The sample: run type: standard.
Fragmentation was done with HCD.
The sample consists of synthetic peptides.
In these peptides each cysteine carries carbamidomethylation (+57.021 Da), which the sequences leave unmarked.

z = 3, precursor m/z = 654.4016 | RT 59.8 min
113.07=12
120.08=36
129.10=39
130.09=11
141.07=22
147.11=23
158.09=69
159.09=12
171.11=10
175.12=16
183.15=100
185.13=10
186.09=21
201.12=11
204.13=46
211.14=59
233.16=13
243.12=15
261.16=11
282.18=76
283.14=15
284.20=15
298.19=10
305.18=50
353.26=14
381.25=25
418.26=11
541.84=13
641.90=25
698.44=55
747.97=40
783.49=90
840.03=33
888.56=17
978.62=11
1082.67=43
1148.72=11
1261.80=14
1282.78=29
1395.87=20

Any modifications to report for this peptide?
Modifications to report: none.

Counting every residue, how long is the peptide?
Residue count: 19.

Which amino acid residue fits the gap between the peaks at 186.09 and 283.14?
A gap of 97.05 fits proline (P), residue mass 97.05.

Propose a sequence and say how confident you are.
NAPLAVLSIPRVLQALTGK, near certain, 99%

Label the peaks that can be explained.
y1: 147.11
y2: 204.13
y3: 305.18
y4: 418.26
y10: 1082.67
y10++: 541.84
y12: 1282.78
y12++: 641.90
y13: 1395.87
y13++: 698.44
y14++: 747.97
y15++: 783.49
y16++: 840.03
y17++: 888.56
b2: 186.09
b3: 283.14
y1-H2O: 129.10
y1-NH3: 130.09
y4-NH3++: 201.12
a2: 158.09
internal AV: 171.11
internal PL-CO: 183.15
internal LA: 185.13
internal PL: 211.14
internal APL: 282.18
internal LAV: 284.20
internal PLAV: 381.25

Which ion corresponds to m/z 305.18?
The peak at m/z 305.18 is the ion y3, which here means the last 3 residues (TGK), charge 1+.